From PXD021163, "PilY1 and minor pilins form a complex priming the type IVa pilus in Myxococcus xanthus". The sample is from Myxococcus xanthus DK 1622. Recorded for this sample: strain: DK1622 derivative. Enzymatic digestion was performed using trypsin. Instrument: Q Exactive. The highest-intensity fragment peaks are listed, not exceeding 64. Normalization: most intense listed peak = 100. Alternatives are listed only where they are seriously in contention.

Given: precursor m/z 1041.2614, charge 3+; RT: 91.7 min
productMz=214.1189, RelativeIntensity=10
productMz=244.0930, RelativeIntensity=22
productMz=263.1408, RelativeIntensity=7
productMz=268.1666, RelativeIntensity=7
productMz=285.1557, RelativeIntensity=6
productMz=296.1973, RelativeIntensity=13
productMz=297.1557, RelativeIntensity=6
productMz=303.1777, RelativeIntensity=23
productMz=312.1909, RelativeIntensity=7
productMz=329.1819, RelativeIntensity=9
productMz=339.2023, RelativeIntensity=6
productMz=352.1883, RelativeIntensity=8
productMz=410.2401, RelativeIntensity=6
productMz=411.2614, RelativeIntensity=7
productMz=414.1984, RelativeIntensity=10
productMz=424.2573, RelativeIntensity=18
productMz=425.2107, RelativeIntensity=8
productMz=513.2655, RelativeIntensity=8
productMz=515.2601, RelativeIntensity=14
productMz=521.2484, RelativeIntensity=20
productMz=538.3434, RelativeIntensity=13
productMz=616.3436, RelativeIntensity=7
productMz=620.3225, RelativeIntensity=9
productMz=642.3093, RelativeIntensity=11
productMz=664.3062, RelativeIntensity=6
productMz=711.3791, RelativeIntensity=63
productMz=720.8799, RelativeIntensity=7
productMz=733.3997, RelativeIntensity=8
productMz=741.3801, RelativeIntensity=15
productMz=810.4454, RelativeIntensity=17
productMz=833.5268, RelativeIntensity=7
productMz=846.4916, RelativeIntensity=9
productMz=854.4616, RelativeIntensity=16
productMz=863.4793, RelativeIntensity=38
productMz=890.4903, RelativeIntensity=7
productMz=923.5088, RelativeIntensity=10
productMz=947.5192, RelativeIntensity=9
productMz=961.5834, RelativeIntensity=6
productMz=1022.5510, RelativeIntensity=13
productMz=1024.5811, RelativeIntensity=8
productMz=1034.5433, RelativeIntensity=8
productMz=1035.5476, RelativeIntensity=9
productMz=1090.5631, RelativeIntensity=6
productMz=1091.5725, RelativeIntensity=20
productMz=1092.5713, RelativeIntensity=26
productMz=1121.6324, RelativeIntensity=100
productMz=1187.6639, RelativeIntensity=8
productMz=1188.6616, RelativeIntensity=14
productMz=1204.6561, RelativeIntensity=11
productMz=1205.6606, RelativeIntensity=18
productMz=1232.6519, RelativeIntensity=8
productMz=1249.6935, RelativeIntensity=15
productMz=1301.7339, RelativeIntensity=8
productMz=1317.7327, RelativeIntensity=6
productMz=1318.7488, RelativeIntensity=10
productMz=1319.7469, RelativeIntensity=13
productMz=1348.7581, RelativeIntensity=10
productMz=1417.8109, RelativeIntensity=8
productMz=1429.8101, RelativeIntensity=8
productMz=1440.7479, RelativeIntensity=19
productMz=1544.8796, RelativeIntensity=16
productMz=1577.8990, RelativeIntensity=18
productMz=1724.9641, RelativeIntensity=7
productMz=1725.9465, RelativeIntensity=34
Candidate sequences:
- NVAEVEVLSVKPAVAAPVVQPTLVPVPDGAR	about even, 50%
- NVAEVEVISVKPAVAAPVVQPTLVPVPDGAR	about even, 50%
Observed mass: 3120.762 Da
Ion assignments, taking the likeliest candidate:
mz,ion
214.1189,b2
244.0930,internal-DGA
268.1666,internal-PAV
285.1557,b3
296.1973,internal-PVV
303.1777,y3
312.1909,internal-PTL
339.2023,internal-PAVA
410.2401,internal-PAVAA
411.2614,internal-PTLV
414.1984,b4
424.2573,internal-PVVQ
513.2655,b5
515.2601,y5
616.3436,y12-H2O^2+
642.3093,b6
711.3791,y7
741.3801,b7
810.4454,y8
854.4616,b8
1022.5510,b10-H2O
1024.5811,y10
1121.6324,y11
1249.6935,y12
1318.7488,b13-H2O
1319.7469,b13-H2O 13C
1348.7581,y13
1417.8109,b14-H2O
1429.8101,y14-H2O
1544.8796,y15
1577.8990,b16